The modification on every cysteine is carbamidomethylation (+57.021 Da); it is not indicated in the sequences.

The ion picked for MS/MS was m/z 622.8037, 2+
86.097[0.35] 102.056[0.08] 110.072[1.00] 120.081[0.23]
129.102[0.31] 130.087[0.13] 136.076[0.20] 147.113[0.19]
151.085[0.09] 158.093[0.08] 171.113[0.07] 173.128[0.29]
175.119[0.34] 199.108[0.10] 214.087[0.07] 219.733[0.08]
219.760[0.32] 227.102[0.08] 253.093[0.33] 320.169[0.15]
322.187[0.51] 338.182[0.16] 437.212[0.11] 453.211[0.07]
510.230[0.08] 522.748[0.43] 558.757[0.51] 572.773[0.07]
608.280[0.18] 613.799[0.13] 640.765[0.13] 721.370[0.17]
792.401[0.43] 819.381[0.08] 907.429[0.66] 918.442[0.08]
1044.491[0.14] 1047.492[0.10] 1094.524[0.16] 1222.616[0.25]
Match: SIHDALCSVSR (prob. 0.99)
PTMs: only the fixed ones
Calculated monoisotopic mass: 1243.5979 Da
Precursor mass error: -4.1 ppm
Matched intensity: 56%
Cleavages seen: 6 of 10
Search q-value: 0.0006
Source protein: T-complex protein 1 subunit alpha (PF3D7_1132200, Q8II43)
Position in protein: 389-399
Protein's organism: Plasmodium falciparum
Observed mass: 1243.593 Da
Annotation:
86.097[0.35](imm(L/I)) 102.056[0.08](unassigned) 110.072[1.00](imm(H)) 120.081[0.23](unassigned)
129.102[0.31](unassigned) 130.087[0.13](unassigned) 136.076[0.20](unassigned) 147.113[0.19](unassigned)
151.085[0.09](unassigned) 158.093[0.08](y1-17) 171.113[0.07](unassigned) 173.128[0.29](a2)
175.119[0.34](y1) 199.108[0.10](unassigned) 214.087[0.07](unassigned) 219.733[0.08](unassigned)
219.760[0.32](unassigned) 227.102[0.08](unassigned) 253.093[0.33](internal HD) 320.169[0.15](b3-18)
322.187[0.51](unassigned) 338.182[0.16](b3) 437.212[0.11](internal IHDA) 453.211[0.07](b4)
510.230[0.08](unassigned) 522.748[0.43](y9^2+) 558.757[0.51](unassigned) 572.773[0.07](unassigned)
608.280[0.18](y5) 613.799[0.13](p-18^2+) 640.765[0.13](unassigned) 721.370[0.17](y6)
792.401[0.43](y7) 819.381[0.08](unassigned) 907.429[0.66](y8) 918.442[0.08](unassigned)
1044.491[0.14](y9) 1047.492[0.10](unassigned) 1094.524[0.16](unassigned) 1222.616[0.25](unassigned)

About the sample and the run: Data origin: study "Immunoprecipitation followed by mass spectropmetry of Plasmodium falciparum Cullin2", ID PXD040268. Material from Plasmodium falciparum 3D7 was analysed. Recorded for this sample: material: asexual blood-stage parasites (saponin-isolated); extract: anti-HA immunoprecipitate. Cleaved with trypsin. Instrument: Q Exactive HF (fragmentation by HCD).